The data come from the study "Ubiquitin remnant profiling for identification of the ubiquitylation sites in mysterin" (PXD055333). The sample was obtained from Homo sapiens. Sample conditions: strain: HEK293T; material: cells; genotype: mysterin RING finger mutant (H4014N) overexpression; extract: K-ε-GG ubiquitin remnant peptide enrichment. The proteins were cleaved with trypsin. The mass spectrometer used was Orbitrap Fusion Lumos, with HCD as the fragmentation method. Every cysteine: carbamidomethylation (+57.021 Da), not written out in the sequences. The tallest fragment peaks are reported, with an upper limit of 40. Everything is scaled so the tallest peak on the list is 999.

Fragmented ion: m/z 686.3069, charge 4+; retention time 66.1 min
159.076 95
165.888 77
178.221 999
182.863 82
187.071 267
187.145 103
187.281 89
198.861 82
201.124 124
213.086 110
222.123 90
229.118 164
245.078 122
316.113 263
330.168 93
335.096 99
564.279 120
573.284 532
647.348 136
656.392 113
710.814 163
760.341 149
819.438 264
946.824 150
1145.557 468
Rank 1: ADEMYDK[GG]CIDLEPDNATTYVHK (0.60) or anything else (0.40)
Labelled peaks: y5+ 647.348 | y7+ +AT 819.438 | y10+ +PDN 1145.557 | y10++ 573.284 | b2+ +AD 187.071 | b3+ +E 316.113 | y10-H2O++ 564.279 | a2+ 159.076 | int. ID-CO 201.124 | int. PD 213.086 | int. ID 229.118 | int. DE 245.078